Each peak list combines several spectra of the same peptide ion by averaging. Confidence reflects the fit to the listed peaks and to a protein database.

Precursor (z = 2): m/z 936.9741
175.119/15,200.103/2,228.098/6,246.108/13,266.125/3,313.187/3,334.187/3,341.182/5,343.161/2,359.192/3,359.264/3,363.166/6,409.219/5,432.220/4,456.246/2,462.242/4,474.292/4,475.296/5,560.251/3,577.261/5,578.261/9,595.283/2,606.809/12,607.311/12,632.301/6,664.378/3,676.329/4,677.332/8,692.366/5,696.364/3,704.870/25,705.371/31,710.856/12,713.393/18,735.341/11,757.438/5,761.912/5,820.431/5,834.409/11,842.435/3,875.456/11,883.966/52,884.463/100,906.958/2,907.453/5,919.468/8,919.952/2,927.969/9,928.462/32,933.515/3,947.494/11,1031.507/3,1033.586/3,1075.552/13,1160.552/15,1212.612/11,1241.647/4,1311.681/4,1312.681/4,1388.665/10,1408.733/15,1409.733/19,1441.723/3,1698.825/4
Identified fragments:
175.119	y1 +R
432.220	y3 +QE
632.301	y5 +AE
1031.507	y9
1160.552	y10 +E
1388.665	y12 +LD
713.393	b6
842.435	b7 +E
1241.647	b11
1312.681	b12 +A
1441.723	b13 +E
1698.825	b15 +QE
696.364	b6-NH3
927.969	parent-H2O^2
928.462	parent-NH3^2
First choice: RSQILDEAKAEAEQER (90%)
PTMs: none; Calculated mass: 1871.9337 Da; Bond coverage: 7 of 15; Protein's organism: Escherichia coli; Residues the ladder does not order: R1-I4, L5-D6, A8-E11, Q14-E15

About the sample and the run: The analysed material came from Escherichia coli. The technique used to fragment the peptides was HCD.